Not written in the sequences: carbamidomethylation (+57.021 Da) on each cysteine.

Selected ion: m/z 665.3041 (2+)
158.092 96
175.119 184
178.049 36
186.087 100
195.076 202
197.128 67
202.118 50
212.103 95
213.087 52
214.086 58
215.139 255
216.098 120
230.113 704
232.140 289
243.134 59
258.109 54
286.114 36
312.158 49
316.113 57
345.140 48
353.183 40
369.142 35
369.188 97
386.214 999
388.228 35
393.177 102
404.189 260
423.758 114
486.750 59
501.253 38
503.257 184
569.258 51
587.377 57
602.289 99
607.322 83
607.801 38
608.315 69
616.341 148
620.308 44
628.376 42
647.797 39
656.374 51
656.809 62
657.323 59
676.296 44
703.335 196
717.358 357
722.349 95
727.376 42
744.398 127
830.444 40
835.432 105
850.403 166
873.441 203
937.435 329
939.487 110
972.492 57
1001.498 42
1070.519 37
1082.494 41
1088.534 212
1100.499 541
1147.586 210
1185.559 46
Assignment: TQYSFTTDPNR, 99%
PTMs: none
Calculated mass: 1328.5997 Da
Share of listed intensity explained: 45%
Backbone bonds with an ion: 7 of 10
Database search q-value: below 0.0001
Organism: Ruegeria pomeroyi
Neutral mass: 1328.594 Da
Fragment matches:
158.092 96 y1-NH3
175.119 184 y1
178.049 36 ?
186.087 100 ?
195.076 202 ?
197.128 67 ?
202.118 50 a2
212.103 95 b2-H2O
213.087 52 b2-NH3
214.086 58 ?
215.139 255 ?
216.098 120 ?
230.113 704 b2
232.140 289 ?
243.134 59 ?
258.109 54 ?
286.114 36 ?
312.158 49 ?
316.113 57 ?
345.140 48 ?
353.183 40 ?
369.142 35 ?
369.188 97 y3-NH3
386.214 999 y3
388.228 35 ?
393.177 102 b3
404.189 260 ?
423.758 114 ?
486.750 59 ?
501.253 38 ?
503.257 184 ?
569.258 51 ?
587.377 57 ?
602.289 99 y5
607.322 83 ?
607.801 38 ?
608.315 69 ?
616.341 148 ?
620.308 44 ?
628.376 42 ?
647.797 39 ?
656.374 51 ?
656.809 62 ?
657.323 59 ?
676.296 44 ?
703.335 196 y6
717.358 357 ?
722.349 95 ?
727.376 42 ?
744.398 127 ?
830.444 40 ?
835.432 105 ?
850.403 166 y7
873.441 203 ?
937.435 329 y8
939.487 110 ?
972.492 57 ?
1001.498 42 ?
1070.519 37 ?
1082.494 41 y9-H2O
1088.534 212 ?
1100.499 541 y9
1147.586 210 ?
1185.559 46 ?
Looks chimeric with: EISQEQLVGDGR/2 at m/z 665.83, with y2 232.140, b2 243.134, y4 404.189, y5 503.257, y6 616.341, y7 744.398, y8 873.441, y9 1001.498, y10 1088.534

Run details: The study covers Alteromonas macleodii and Ruegeria pomeroyi DSS-3. Sample details: strain: DSS-3; material: cells; medium: acetate. Digestion: trypsin. The mass spectrometer used for acquisition was Orbitrap Fusion.